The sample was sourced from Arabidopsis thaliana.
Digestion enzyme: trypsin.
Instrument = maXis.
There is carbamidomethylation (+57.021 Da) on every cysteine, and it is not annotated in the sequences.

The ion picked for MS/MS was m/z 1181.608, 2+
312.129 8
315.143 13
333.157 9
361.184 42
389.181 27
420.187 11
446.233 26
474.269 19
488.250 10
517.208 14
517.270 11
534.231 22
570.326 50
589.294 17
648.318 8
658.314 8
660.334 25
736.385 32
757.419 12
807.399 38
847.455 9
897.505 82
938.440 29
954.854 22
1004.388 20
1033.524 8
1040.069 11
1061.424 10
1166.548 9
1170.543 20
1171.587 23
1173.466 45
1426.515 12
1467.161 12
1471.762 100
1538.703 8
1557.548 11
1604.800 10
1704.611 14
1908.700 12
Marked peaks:
446.233  y4
517.270  y5
847.455  b7
1604.800  b13
Assignment: SLEYQLLQQEQLMQLAN[Deamidated]GVR
Reliability: outside chance, 20%
Alternatives: CVTFGAPLVGDSIFSHALGREK at M+1 (outside chance, 15%); SLEYQLLQQEQLMQLANGVR[Deamidated] (outside chance, 15%); another sequence or form (uncertain, 50%)
Neutral mass: 2361.201 Da